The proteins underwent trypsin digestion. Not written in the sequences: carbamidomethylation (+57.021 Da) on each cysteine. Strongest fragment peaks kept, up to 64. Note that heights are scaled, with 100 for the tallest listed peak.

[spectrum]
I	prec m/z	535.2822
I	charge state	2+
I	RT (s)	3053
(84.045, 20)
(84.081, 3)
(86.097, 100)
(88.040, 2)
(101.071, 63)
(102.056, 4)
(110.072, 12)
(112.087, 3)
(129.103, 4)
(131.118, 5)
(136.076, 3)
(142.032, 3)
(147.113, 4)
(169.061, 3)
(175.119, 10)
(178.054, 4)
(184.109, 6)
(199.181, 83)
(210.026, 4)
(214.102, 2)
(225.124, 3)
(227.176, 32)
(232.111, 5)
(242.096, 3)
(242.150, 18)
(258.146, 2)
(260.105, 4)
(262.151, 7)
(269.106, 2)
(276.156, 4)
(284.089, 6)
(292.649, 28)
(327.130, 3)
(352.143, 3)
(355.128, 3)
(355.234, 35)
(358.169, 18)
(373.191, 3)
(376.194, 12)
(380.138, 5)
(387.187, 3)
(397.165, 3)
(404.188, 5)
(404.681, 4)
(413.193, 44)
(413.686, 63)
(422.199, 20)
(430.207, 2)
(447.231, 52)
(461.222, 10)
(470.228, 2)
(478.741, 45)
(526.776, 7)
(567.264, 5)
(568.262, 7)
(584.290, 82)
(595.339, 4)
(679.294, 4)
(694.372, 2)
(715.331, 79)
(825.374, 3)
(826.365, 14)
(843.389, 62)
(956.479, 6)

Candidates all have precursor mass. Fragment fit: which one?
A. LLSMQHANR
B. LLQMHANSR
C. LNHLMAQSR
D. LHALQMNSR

Final answer: B, LLQMHANSR. Ion matches (b and y): 6 for A, 15 for B, 4 for C and 6 for D.

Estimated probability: 0.99
Matched peaks: y1 at 175.119, y2 at 262.151, y3 at 376.194, y4 at 447.231, y5 at 584.290, y5^2 at 292.649, y6 at 715.331, y6^2 at 358.169, y7 at 843.389, y7^2 at 422.199, y8 at 956.479, y8^2 at 478.741, b2 at 227.176, b3 at 355.234, b6 at 694.372, y4-NH3 at 430.207, y5-NH3 at 567.264, y7-H2O at 825.374, y7-NH3 at 826.365, y7-H2O^2 at 413.193, y7-NH3^2 at 413.686, y8-NH3^2 at 470.228, a2 at 199.181, int QM-CO at 232.111, int LQ at 242.150, int QM at 260.105, int MH at 269.106, int LQM at 373.191, int QMH at 397.165, Imm-Q-NH3 at 84.045, Imm-L/I at 86.097, Imm-Q at 101.071, Imm-H at 110.072, Imm-R-NH3 at 112.087